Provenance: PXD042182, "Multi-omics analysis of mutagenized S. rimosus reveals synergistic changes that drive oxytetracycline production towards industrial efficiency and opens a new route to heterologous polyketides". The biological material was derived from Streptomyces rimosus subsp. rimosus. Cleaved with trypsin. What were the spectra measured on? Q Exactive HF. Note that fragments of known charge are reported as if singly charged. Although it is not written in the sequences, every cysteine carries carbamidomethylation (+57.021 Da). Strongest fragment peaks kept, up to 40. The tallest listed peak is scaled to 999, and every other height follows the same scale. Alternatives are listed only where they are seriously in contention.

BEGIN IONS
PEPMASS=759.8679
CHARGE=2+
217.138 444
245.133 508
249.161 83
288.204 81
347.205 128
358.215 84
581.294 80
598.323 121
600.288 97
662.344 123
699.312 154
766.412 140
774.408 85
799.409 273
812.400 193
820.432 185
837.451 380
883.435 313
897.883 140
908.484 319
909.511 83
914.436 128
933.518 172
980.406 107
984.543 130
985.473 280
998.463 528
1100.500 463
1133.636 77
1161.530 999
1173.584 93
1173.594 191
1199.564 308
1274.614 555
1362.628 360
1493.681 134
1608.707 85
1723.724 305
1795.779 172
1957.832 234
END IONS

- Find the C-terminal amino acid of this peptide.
  Arginine, R.

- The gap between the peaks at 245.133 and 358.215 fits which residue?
  Observed difference: 113.082. Matching residue: leucine or isoleucine (L/I). Residue mass: 113.084.

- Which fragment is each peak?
  y(5) = 699.312; y(6) +L = 812.400; y(7) +A = 883.435; y(8) +D = 998.463; y(9) +Y = 1161.530; y(10) +I = 1274.614; b(2) +LM = 245.133; b(3) +I = 358.215; b(7) = 820.432; a(2) = 217.138

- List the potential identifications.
  #1 LMIYDALEMTYR [0.99]